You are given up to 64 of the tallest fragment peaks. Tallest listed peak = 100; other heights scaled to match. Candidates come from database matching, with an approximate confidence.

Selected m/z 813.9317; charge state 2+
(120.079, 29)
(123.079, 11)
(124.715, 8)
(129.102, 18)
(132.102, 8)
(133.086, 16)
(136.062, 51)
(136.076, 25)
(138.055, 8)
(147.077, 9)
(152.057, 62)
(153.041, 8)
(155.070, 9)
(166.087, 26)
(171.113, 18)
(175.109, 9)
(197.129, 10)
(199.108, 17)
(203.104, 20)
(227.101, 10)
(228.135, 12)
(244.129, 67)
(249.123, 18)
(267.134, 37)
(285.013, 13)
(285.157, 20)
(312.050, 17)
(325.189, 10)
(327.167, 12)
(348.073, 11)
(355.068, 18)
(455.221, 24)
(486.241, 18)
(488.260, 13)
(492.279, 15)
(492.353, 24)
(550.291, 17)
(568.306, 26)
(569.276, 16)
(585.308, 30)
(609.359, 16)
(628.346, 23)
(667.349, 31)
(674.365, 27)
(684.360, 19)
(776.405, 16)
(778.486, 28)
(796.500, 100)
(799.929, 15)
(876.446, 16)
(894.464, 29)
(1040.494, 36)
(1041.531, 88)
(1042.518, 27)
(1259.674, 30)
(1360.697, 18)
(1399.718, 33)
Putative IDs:
1. GAVGSTLFGNNKLTTF (99%)
Mods: none
Formula: C73H115N19O23
Calculated monoisotopic mass: 1625.8413 Da
Precursor error: +4.6 ppm
Intensity explained: 38%
Bonds covered: 9 of 15
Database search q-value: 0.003
Taxon: Homo sapiens
Observed mass: 1625.849 Da
Order not fixed by the main ion series: G1-V3, T6-L7, G9-N11, K12-L13
Assignments: 120.079: F immonium, 166.087: y1, 228.135: b3, 244.129: internal-VGS, 249.123: y2-H2O, 267.134: y2, 285.157: b4, 455.221: b6-H2O, 568.306: b7-H2O, 609.359: y5, 628.346: y11++, 776.405: y15-H2O++, 876.446: y8-H2O, 894.464: y8, 1041.531: y9, 1259.674: b13, 1399.718: y13

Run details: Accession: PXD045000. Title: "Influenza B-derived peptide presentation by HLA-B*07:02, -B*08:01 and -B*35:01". The analysed material came from Homo sapiens. Sample conditions: strain: C1R.B*35:01; material: B-lymphoblastoid cells; genotype: transfected with HLA-B*35:01; treatment: uninfected; extract: HLA class I peptides immunopurified with W6/32 antibody; fraction: pool 2. Was there a digestion step? No, the peptides were measured without protease treatment. Spectrometer: Q Exactive.